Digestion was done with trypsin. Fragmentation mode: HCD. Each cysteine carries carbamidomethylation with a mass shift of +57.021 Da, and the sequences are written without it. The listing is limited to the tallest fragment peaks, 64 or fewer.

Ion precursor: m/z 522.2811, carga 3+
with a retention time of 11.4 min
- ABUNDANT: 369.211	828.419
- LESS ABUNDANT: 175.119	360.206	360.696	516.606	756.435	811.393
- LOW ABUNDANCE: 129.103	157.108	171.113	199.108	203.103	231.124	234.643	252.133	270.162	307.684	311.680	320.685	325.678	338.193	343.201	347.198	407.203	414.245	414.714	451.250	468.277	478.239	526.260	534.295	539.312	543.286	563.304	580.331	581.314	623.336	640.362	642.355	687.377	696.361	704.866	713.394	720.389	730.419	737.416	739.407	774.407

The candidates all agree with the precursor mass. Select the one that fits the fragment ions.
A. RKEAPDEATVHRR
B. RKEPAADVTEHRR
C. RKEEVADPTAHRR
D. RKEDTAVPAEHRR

Chosen: C (RKEEVADPTAHRR).

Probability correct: 0.99
Matched peaks: 369.21 = y6^2+; 828.42 = b7; 175.12 = y1; 811.39 = b7-17; 360.70 = y6-17^2+; 360.21 = y6-18^2+; 516.61 = p-17^3+; 704.87 = y12^2+; 623.34 = y5-17; 563.30 = PTAHR internal; 720.39 = y6-17; 543.29 = b4; 737.42 = y6; 713.39 = b6; 407.20 = PTAH internal; 171.11 = VA internal; 696.36 = b6-17; 270.16 = y4^2+; 157.11 = y1-18; 539.31 = y4; 320.69 = y5^2+; 451.25 = y3-17; 199.11 = PT internal; 640.36 = y5; 526.26 = b4-17; 642.36 = b5; 468.28 = y3; 414.71 = b7^2+; 311.68 = y5-18^2+; 234.64 = y3^2+; 414.25 = b3